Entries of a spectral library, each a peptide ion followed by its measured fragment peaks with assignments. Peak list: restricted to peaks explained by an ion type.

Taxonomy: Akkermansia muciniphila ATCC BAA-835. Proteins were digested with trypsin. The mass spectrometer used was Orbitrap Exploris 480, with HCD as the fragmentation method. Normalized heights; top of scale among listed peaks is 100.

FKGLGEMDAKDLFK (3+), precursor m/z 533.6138
104.053,55 [immonium M] 120.081,33 [immonium F] 129.102,100 [y_1-H2O] 130.086,13 [y_1-NH3] 147.113,25 [y_1] 228.134,4 [GLG internal] 276.172,8 [b_2] 294.181,8 [y_2]
361.215,14 [y_6 2+] 407.266,8 [y_3] 484.249,8 [y_8 2+] 484.592,6 [y_13 3+] 522.293,10 [y_4] 548.769,3 [y_9 2+] 577.279,16 [y_10 2+] 596.784,5 [b_11 2+]
632.344,5 [b_6] 633.825,6 [y_11 2+] 650.390,6 [y_5] 653.331,5 [b_12 2+] 662.334,33 [y_12 2+] 721.422,10 [y_6] 726.385,10 [y_13 2+] 726.877,7 [b_13 2+]
836.448,14 [y_7] 860.388,3 [b_8-H2O] 878.411,4 [b_8] 967.494,11 [y_8] 1153.551,10 [y_10]
ID confidence: near certain